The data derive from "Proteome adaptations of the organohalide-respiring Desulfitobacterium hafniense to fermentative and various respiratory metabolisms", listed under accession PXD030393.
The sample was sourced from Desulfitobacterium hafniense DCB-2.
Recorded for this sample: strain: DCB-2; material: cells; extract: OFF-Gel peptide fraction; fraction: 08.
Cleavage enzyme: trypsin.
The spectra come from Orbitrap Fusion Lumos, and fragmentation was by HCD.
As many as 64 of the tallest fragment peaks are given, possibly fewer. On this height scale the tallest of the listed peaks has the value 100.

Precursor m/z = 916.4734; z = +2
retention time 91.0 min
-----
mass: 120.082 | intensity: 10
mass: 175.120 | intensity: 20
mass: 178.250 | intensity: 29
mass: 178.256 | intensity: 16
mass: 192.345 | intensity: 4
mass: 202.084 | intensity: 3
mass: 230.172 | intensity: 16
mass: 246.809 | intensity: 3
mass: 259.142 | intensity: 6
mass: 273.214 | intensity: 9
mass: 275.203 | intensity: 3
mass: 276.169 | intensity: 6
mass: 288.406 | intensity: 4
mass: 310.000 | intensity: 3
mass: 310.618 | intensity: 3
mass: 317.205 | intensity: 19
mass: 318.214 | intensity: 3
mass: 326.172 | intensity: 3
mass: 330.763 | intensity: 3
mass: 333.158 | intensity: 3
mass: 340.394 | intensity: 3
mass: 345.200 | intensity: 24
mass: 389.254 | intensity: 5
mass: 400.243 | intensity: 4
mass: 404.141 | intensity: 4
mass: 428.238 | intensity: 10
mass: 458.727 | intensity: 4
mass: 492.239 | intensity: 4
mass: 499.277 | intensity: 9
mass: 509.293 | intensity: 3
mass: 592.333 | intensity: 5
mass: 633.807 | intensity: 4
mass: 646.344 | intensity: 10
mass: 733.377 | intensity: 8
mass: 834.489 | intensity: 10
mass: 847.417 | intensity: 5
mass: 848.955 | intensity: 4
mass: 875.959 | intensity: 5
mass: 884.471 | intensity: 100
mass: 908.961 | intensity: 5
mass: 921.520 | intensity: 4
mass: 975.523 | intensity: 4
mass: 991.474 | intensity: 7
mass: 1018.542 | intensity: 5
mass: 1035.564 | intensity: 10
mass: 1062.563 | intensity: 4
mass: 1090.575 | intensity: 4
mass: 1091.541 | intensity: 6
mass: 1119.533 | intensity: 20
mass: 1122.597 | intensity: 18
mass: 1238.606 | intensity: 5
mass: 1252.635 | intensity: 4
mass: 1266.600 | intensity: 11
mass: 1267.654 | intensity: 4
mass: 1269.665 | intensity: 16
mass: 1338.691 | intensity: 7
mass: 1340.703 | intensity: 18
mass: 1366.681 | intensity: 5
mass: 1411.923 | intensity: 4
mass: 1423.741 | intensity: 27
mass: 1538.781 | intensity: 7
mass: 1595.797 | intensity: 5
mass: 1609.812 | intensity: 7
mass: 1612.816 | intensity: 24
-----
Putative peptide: [TMT6plex]-DM[Oxidation]AFSNSGQFLLTR 99%
Mods: a TMT 6/10/11-plex tag on the N-terminus and oxidation on M2; Chemical formula: C77[13C]4H127N20[15N]O25S; Calculated monoisotopic mass: 1830.9137 Da; Precursor error: +10.1 ppm; Intensity explained: 65%; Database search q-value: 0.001
Identified fragments: y1 +R = 175.12 | y2 +T = 276.17 | y3 +L = 389.25 | y7 = 834.49 | y8 +S = 921.52 | y9 +N = 1035.56 | y10 +S = 1122.60 | y11 +F = 1269.67 | y12 +A = 1340.70 | b1 +[TMT6plex]-D = 345.20 | b2 +M[Oxidation] = 492.24 | y2-NH3 = 259.14 | y9-NH3 = 1018.54 | y11-NH3 = 1252.64 | y13-CH4SO = 1423.74 | b2-CH4SO = 428.24 | b3-CH4SO = 499.28 | b4-CH4SO = 646.34 | b5-CH4SO = 733.38 | b6-CH4SO = 847.42 | b8-CH4SO = 991.47 | b9-CH4SO = 1119.53 | b10-CH4SO = 1266.60 | a1 = 317.21 | p-CH4SO^2+ = 884.47 | int GQF = 333.16 | immonium F = 120.08 | intact tag = 230.17